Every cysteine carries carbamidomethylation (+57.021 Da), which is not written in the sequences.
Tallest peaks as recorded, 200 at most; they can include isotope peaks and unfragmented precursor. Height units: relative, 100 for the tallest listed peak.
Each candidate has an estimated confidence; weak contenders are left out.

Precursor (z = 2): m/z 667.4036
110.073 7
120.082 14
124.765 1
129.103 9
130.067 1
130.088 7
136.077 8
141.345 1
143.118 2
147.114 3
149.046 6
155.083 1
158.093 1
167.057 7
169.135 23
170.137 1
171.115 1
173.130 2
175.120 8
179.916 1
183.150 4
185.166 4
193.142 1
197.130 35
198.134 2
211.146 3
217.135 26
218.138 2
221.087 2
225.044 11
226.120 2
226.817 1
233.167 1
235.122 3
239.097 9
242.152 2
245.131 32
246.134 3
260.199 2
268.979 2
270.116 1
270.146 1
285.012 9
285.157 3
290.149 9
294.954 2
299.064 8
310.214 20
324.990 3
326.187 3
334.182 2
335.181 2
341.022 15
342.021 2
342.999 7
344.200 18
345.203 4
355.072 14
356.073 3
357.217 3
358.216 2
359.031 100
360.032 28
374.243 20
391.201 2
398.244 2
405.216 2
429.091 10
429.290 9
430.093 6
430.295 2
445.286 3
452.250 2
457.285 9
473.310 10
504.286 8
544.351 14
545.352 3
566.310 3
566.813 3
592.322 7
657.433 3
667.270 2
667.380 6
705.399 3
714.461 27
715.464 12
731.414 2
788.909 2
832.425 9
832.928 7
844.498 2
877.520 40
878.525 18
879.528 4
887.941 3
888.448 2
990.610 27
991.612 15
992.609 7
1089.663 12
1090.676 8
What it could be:
- FPVIYGIAVNIK | high, 99%
Modifications: none
Molecular formula: C66H104N14O15
Theoretical neutral mass: 1332.7806 Da
Matched intensity: 46%
Bonds covered: 10 of 11
Species: Homo sapiens
Order taken from the database: F1-P2
Ion assignments:
- imm F, 120.082
- y1-H2O, 129.103
- y1-NH3, 130.088
- imm Y, 136.077
- y1, 147.114
- a2, 217.135
- a2 M+1, 218.138
- internal GIA, 242.152
- b2, 245.131
- b2 M+1, 246.134
- y2, 260.199
- internal AVN, 285.157
- internal PVI, 310.214
- b3-H2O, 326.187
- internal IYG, 334.182
- b3, 344.200
- b3 M+1, 345.203
- y3-NH3, 357.217
- y3, 374.243
- internal IAVN, 398.244
- internal YGIA, 405.216
- a4, 429.290
- a4 M+1, 430.295
- b4, 457.285
- y4, 473.310
- y5, 544.351
- y5 M+1, 545.352
- y6, 657.433
- y7, 714.461
- y7 M+1, 715.464
- y8, 877.520
- y8 M+1, 878.525
- y8 M+2, 879.528
- y9, 990.610
- y9 M+1, 991.612
- y9 M+2, 992.609

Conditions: Species of origin: Homo sapiens. Peptides were fragmented with HCD.